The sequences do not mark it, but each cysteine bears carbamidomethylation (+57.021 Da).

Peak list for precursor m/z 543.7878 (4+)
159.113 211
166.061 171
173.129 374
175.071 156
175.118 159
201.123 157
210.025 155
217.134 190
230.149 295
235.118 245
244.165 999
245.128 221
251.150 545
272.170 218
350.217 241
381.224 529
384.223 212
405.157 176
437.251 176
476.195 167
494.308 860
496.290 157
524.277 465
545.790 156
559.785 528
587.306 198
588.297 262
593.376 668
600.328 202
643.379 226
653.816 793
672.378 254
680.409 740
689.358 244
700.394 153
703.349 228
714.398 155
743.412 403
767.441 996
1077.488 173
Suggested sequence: TKDGKLPFCAMGVSSVIHPK
Assignment confidence: high, 99%
Modified residues: only the fixed ones
Elemental formula: C96H158N26O27S2
Precursor error: -0.5 ppm
Intensity explained: 68%
Bond coverage: 10 of 19
Protein: Oxygen-dependent coproporphyrinogen-III oxidase, mitochondrial (CPOX, P36551)
Residues: 231-250
Species: Homo sapiens
Measured neutral mass: 2171.122 Da
Identified fragments:
y2: 244.17
y7: 767.44
y4: 494.31
b12++: 653.82
y6: 680.41
y5: 593.38
IH internal: 251.15
y3: 381.22
b10++: 559.79
b2: 230.15
HP internal: 235.12
VIH internal: 350.22
b13++: 703.35
b6: 643.38
PF internal: 245.13
y7++: 384.22
PF-CO internal: 217.13
SVIH internal: 437.25
PFC internal: 405.16
PFCA internal: 476.20
SS internal: 175.07

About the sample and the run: Species listed for the study: Homo sapiens and Mus musculus. Enzyme: trypsin. Mass spectrometer used: Q Exactive.